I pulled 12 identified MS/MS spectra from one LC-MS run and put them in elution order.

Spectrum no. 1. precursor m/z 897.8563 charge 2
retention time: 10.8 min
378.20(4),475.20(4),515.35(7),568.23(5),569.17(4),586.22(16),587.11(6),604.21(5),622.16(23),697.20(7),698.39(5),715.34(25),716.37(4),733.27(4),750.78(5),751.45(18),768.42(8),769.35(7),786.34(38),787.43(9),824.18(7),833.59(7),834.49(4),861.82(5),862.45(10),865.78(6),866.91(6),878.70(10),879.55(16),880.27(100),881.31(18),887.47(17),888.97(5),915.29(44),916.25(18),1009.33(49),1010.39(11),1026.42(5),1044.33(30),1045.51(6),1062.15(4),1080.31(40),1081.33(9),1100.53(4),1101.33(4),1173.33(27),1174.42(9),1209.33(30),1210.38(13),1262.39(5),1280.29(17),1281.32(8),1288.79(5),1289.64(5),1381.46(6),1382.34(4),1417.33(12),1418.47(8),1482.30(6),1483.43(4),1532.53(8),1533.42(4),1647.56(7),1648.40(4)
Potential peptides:
* IAQTTAEAEEEDEDDE [99%]
Chemical formula: C70H107N17O38
Neutral mass: 1793.698 Da
Matched peaks: 378.20 is y3 | 515.35 is b5 | 568.23 is b6-H2O | 586.22 is b6 | 587.11 is b6 13C | 604.21 is y5-H2O | 622.16 is y5 | 697.20 is b7-H2O | 715.34 is b7 | 716.37 is b7 13C | 733.27 is y6-H2O | 751.45 is y6 | 768.42 is b8-H2O | 786.34 is b8 | 787.43 is b8 13C | 880.27 is y7 | 881.31 is y7 13C | 887.47 is a9 | 888.97 is parent-H2O 2+ | 915.29 is b9 | 916.25 is b9 13C | 1009.33 is y8 | 1010.39 is y8 13C | 1026.42 is b10-H2O | 1044.33 is b10 | 1045.51 is b10 13C | 1062.15 is y9-H2O | 1080.31 is y9 | 1081.33 is y9 13C | 1173.33 is b11 | 1174.42 is b11 13C | 1209.33 is y10 | 1210.38 is y10 13C | 1262.39 is y11-H2O | 1280.29 is y11 | 1281.32 is y11 13C | 1381.46 is y12 | 1382.34 is y12 13C | 1417.33 is b13 | 1418.47 is b13 13C | 1532.53 is b14 | 1533.42 is b14 13C | 1647.56 is b15 | 1648.40 is b15 13C

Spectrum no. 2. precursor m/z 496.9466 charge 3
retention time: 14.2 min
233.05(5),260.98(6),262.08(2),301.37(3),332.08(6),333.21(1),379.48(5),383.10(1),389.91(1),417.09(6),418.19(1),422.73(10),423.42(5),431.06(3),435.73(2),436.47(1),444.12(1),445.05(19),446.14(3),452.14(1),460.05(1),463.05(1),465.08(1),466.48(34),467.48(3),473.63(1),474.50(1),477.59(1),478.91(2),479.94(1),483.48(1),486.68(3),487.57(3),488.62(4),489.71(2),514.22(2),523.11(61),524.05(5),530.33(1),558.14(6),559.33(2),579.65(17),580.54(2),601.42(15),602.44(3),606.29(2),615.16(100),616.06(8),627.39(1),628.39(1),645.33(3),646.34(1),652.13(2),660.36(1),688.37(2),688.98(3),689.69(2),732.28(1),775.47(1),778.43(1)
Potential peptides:
* LFAIISSRPGQSGR [99%]
Chemical formula: C65H109N21O19
Neutral mass: 1487.818 Da
Matched peaks: 233.05 is a2 | 260.98 is b2 | 332.08 is b3 | 422.73 is y8 2+ | 445.05 is b4 or b8 2+ | 466.48 is y9 2+ | 523.11 is y10 2+ | 558.14 is b5 | 559.33 is b5 13C | 579.65 is y11 2+ | 601.42 is y6 | 602.44 is y6 13C | 615.16 is y12 2+ | 645.33 is b6 | 646.34 is b6 13C | 688.37 is y13 2+

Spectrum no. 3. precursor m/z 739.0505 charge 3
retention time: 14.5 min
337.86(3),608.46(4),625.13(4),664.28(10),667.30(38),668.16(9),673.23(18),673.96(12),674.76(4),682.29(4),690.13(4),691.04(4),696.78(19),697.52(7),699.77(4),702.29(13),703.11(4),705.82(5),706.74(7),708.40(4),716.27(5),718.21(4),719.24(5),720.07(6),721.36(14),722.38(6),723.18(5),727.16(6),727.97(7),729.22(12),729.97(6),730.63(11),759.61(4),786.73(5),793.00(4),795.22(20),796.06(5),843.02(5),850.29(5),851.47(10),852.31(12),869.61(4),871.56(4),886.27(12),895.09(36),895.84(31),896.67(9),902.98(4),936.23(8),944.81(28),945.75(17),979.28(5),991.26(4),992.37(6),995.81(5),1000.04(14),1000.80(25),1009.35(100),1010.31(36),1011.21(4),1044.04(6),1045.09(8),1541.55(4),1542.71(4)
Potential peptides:
* VVEVSLADLQKDEDHSFRK [90%]
Chemical formula: C96H155N27O33
Neutral mass: 2214.130 Da
Matched peaks: 337.86 is y5 2+ | 667.30 is y17-H2O 3+ | 673.23 is y17 3+ | 702.29 is y11 2+ | 759.61 is y12 2+ | 795.22 is y13 2+ | 851.47 is y14 2+ | 886.27 is y15-H2O 2+ or y15-NH3 2+ | 895.09 is y15 2+ | 944.81 is y16 2+ | 1000.04 is y17-H2O 2+ | 1009.35 is y17 2+

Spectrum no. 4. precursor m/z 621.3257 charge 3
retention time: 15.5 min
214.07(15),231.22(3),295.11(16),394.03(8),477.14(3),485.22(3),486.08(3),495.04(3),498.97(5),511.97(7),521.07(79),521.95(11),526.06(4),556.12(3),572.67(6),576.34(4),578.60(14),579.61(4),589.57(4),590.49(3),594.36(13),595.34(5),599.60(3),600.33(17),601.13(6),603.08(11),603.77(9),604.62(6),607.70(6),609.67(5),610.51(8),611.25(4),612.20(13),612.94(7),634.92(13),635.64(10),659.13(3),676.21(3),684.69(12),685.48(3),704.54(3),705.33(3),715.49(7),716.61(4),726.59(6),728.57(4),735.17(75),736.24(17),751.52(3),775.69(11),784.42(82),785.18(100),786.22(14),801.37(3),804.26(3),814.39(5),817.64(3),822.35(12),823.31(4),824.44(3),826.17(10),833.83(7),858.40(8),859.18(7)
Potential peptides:
* FM(ox)VTVIDAPGHRDFIK [99%]
Chemical formula: C85H132N22O23S
Neutral mass: 1860.955 Da
Matched peaks: 295.11 is b2 | 394.03 is b3 | 485.22 is y8 2+ | 495.04 is b4 | 521.07 is y9 2+ | 578.60 is y10 2+ | 594.36 is b5 | 595.34 is b5 13C | 634.92 is y11 2+ | 684.69 is y12 2+ | 735.17 is y13 2+ | 784.42 is y14 2+ | 822.35 is b7 | 823.31 is b7 13C

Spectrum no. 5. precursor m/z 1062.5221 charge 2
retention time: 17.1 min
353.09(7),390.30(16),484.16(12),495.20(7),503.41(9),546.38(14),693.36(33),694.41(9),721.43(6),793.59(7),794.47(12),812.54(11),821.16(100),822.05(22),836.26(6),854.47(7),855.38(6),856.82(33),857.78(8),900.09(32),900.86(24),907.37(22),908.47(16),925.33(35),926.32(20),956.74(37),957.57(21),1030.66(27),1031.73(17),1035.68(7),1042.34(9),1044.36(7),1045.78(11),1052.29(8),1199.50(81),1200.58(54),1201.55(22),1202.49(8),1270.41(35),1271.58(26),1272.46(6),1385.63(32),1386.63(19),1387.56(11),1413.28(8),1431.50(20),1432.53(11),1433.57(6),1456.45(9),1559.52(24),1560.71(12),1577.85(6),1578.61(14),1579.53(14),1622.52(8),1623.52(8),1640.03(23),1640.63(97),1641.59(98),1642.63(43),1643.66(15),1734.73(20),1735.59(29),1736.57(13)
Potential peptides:
* VIISAPSADAPM(ox)YVM(ox)GVNEK [99%]
Chemical formula: C92H150N22O31S2
Neutral mass: 2123.030 Da
Matched peaks: 390.30 is y3 | 484.16 is b5 | 546.38 is y5 | 693.36 is y6 or y12 2+ | 721.43 is b8-H2O | 821.16 is y15 2+ | 836.26 is b9-H2O | 854.47 is b9 | 856.82 is y16 2+ | 900.09 is y17 2+ | 907.37 is b10-H2O | 908.47 is b10-H2O 13C | 925.33 is b10 | 926.32 is b10 13C | 956.74 is y18 2+ | 1199.50 is y10 | 1200.58 is y10 13C | 1270.41 is y11 | 1271.58 is y11 13C | 1385.63 is y12 | 1386.63 is y12 13C | 1431.50 is b14 | 1432.53 is b14 13C | 1456.45 is y13 | 1578.61 is b15 | 1579.53 is b15 13C | 1640.63 is y15 | 1641.59 is y15 13C | 1734.73 is b17

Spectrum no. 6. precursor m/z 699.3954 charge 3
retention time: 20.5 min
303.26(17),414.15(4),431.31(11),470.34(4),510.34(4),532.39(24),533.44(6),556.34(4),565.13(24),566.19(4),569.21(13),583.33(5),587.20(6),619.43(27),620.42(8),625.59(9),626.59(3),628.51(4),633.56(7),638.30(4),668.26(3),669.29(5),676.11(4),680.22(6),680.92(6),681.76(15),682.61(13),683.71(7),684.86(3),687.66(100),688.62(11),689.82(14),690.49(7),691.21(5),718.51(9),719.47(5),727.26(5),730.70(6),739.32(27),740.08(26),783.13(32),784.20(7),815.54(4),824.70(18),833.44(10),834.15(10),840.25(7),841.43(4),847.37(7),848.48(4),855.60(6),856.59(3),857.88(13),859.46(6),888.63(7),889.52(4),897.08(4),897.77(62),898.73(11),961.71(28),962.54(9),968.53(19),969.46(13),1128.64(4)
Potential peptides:
* KISAVQDIIPALEVSTQQR [99%]
Chemical formula: C91H158N26O30
Neutral mass: 2095.164 Da
Matched peaks: 303.26 is y2 | 431.31 is y3 | 532.39 is y4 | 565.13 is y10 2+ | 569.21 is b11 2+ | 619.43 is y5 | 620.42 is y5 13C | 625.59 is b12 2+ | 689.82 is b13 2+ | 718.51 is y6 | 719.47 is y6 13C | 739.32 is b14 2+ | 783.13 is b15 2+ | 824.70 is b16-H2O 2+ | 833.44 is b16 2+ | 855.60 is b8 | 856.59 is b8 13C | 897.77 is b17 2+ | 961.71 is b18 2+ | 968.53 is b9 | 969.46 is b9 13C | 1128.64 is y10

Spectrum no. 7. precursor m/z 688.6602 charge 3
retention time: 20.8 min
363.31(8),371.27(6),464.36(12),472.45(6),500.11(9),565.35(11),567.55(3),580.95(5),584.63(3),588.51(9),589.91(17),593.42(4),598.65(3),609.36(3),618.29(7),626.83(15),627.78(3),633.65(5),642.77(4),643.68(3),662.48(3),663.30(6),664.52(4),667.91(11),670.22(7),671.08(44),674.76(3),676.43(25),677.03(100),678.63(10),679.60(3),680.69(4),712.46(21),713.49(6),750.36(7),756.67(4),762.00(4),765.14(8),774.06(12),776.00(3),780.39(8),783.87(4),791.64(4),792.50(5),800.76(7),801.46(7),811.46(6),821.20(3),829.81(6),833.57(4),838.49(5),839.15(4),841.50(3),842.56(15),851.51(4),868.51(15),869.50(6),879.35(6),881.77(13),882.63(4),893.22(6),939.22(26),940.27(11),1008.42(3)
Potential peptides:
* ETSAEYVVESTGVFTTTDK [99%]
Chemical formula: C89H138N20O36
Neutral mass: 2062.959 Da
Matched peaks: 363.31 is y3 | 371.27 is b4-H2O | 464.36 is y4 | 565.35 is y5 | 589.91 is b11-H2O 2+ | 593.42 is y11 2+ | 663.30 is b6-H2O | 667.91 is b13-H2O 2+ | 677.03 is b13 2+ | 712.46 is y6 | 713.49 is y6 13C | 765.14 is y14-H2O 2+ | 774.06 is y14 2+ | 780.39 is b7 | 811.46 is y7 | 838.49 is y15 2+ | 842.56 is b16-H2O 2+ | 868.51 is y8 | 869.50 is y8 13C

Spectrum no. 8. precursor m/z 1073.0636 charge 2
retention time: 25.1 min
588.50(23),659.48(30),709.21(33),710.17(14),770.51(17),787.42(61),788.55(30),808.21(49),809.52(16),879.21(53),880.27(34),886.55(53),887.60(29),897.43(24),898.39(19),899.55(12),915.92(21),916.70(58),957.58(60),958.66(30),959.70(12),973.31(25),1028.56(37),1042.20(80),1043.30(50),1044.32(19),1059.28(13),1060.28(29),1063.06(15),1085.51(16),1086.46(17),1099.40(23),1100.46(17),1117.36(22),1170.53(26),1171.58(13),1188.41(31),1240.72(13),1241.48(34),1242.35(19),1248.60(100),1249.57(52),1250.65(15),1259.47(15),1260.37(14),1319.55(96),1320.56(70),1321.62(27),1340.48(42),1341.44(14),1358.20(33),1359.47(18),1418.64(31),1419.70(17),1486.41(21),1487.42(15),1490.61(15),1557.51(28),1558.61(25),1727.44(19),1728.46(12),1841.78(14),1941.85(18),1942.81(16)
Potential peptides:
* SINPDEAVAYGAAVQAGLLTGK [99%]
Chemical formula: C94H153N25O32
Neutral mass: 2144.113 Da
Matched peaks: 588.50 is y6 | 659.48 is y7 | 709.21 is b7-H2O | 787.42 is y8 | 788.55 is y8 13C | 808.21 is b8-H2O | 879.21 is b9-H2O | 880.27 is b9-H2O 13C | 886.55 is y9 | 887.60 is y9 13C | 897.43 is b9 | 915.92 is y19 2+ | 957.58 is y10 | 958.66 is y10 13C | 973.31 is y20 2+ | 1028.56 is y11 | 1060.28 is b10 | 1085.51 is y12 | 1099.40 is b11-H2O | 1117.36 is b11 | 1170.53 is b12-H2O | 1171.58 is b12-H2O 13C | 1188.41 is b12 | 1241.48 is b13-H2O | 1242.35 is b13-H2O 13C | 1248.60 is y13 | 1249.57 is y13 13C | 1259.47 is b13 | 1260.37 is b13 13C | 1319.55 is y14 | 1320.56 is y14 13C | 1340.48 is b14-H2O | 1341.44 is b14-H2O 13C | 1418.64 is y15 | 1419.70 is y15 13C | 1486.41 is b15 | 1487.42 is b15 13C | 1557.51 is b16 | 1558.61 is b16 13C | 1941.85 is b20 | 1942.81 is b20 13C

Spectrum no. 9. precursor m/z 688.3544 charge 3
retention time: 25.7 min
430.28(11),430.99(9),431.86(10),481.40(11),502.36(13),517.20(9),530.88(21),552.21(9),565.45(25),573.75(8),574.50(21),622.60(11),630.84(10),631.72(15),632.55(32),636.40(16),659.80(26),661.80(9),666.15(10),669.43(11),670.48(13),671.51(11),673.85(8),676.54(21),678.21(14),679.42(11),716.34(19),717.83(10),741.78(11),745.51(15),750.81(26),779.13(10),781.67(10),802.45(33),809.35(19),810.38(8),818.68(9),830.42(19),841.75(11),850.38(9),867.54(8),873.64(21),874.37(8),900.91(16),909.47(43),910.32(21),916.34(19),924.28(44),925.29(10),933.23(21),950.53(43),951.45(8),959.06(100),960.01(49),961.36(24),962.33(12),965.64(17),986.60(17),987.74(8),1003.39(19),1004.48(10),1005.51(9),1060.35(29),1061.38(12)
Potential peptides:
* VVGDLAQFMVSNGLDAEAVK [90%]
Chemical formula: C90H147N23O30S
Neutral mass: 2062.041 Da
Matched peaks: 502.36 is y10 2+ | 517.20 is y5 | 530.88 is b10 2+ | 574.50 is b11 2+ | 632.55 is y6 | 659.80 is b13 2+ | 716.34 is b14 2+ | 802.45 is y8 | 809.35 is b16 2+ | 830.42 is b8 | 909.47 is b18 2+ | 916.34 is y9 | 959.06 is b19 2+ | 961.36 is b9 | 962.33 is b9 13C | 1003.39 is y10 | 1004.48 is y10 13C | 1060.35 is b10 | 1061.38 is b10 13C

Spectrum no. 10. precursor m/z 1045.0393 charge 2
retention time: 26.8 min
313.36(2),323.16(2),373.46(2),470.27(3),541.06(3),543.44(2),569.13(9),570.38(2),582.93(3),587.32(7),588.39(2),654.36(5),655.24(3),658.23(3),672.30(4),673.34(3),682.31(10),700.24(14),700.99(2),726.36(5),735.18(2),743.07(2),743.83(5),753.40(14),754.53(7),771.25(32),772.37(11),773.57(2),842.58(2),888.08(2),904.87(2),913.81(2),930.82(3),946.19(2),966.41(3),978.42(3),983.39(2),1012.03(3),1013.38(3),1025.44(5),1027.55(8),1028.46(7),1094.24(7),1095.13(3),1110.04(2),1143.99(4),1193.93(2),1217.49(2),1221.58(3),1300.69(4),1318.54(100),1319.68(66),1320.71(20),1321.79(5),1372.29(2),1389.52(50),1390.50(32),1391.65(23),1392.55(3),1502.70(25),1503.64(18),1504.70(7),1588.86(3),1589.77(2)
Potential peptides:
* EVSDGVIAPGYEDAALELLK [90%]
Chemical formula: C93H149N21O33
Neutral mass: 2088.064 Da
Matched peaks: 569.13 is b6-H2O | 672.30 is a7 | 682.31 is b7-H2O | 700.24 is b7 | 753.40 is b8-H2O | 754.53 is b8-H2O 13C | 771.25 is b8 | 772.37 is b8 13C | 983.39 is y9-H2O | 1217.49 is b12 | 1221.58 is y11 | 1318.54 is y12 | 1319.68 is y12 13C | 1389.52 is y13 | 1390.50 is y13 13C | 1502.70 is y14 | 1503.64 is y14 13C

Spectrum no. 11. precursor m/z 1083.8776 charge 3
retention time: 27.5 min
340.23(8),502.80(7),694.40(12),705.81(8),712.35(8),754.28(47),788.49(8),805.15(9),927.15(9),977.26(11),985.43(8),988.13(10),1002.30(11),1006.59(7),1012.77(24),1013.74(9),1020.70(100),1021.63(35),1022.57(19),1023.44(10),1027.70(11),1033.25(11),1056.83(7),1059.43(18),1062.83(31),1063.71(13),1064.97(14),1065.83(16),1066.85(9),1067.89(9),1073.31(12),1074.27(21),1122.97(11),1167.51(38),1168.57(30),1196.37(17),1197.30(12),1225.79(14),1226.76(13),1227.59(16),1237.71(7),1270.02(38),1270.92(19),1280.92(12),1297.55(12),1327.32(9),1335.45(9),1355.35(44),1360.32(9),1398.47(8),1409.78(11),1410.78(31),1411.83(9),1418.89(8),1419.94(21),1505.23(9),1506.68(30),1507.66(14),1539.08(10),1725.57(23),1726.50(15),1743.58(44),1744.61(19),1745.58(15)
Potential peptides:
* LGAGDQGIM(ox)FGYATDETPELFPLTLQLAHK [90%]
Chemical formula: C147H225N35O46S
Neutral mass: 3248.611 Da
Matched peaks: 712.35 is b8 | 754.28 is y13 2+ | 977.26 is y17 2+ | 985.43 is b19 2+ | 1006.59 is b10 | 1012.77 is y18 2+ | 1020.70 is y9 | 1021.63 is y9 13C | 1122.97 is y20 2+ | 1167.51 is y10 | 1168.57 is y10 13C | 1196.37 is y21 2+ | 1270.02 is y22 2+ | 1297.55 is b13 | 1327.32 is b25 2+ | 1398.47 is b14 | 1409.78 is y12 | 1418.89 is y25 2+ | 1505.23 is y27 2+ | 1506.68 is y13 | 1507.66 is y13 13C | 1725.57 is b17-H2O | 1726.50 is b17-H2O 13C | 1743.58 is b17 | 1744.61 is b17 13C

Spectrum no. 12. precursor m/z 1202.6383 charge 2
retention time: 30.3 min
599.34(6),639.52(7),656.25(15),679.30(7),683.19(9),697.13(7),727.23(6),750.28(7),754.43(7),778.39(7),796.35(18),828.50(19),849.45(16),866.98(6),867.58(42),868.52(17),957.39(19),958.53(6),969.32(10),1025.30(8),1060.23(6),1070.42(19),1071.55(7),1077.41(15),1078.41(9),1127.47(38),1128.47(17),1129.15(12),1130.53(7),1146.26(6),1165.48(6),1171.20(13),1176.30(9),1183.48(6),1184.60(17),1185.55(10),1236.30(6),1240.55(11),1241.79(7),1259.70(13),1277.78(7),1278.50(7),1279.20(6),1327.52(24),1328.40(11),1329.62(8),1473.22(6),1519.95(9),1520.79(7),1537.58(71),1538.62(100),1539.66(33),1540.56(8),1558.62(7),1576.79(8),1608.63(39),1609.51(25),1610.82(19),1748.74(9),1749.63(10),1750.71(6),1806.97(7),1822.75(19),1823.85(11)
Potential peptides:
* EILLLDVAPLSLGIETAGGM(ox)M(ox)TK [99%]
Chemical formula: C105H182N24O35S2
Neutral mass: 2403.262 Da
Matched peaks: 599.34 is y5 | 656.25 is y6 | 679.30 is b6-H2O | 727.23 is y7 | 778.39 is b7-H2O | 796.35 is b7 | 828.50 is y8 | 849.45 is b8-H2O | 867.58 is b8 | 868.52 is b8 13C | 957.39 is y9 | 958.53 is y9 13C | 1025.30 is y20 2+ | 1070.42 is y10 | 1071.55 is y10 13C | 1077.41 is b10 | 1078.41 is b10 13C | 1127.47 is y11 | 1128.47 is y11 13C | 1129.15 is y22-H2O 2+ | 1240.55 is y12 | 1259.70 is b12-H2O | 1277.78 is b12 | 1327.52 is y13 | 1328.40 is y13 13C | 1537.58 is y15 | 1576.79 is b15 | 1608.63 is y16 | 1609.51 is y16 13C | 1748.74 is b17 | 1749.63 is b17 13C | 1822.75 is y18 | 1823.85 is y18 13C

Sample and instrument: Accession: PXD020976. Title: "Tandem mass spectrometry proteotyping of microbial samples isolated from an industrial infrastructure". Proteolysis was carried out with trypsin. What were the spectra measured on? LTQ Orbitrap. Expect fragment mass errors of up to 0.5 m/z.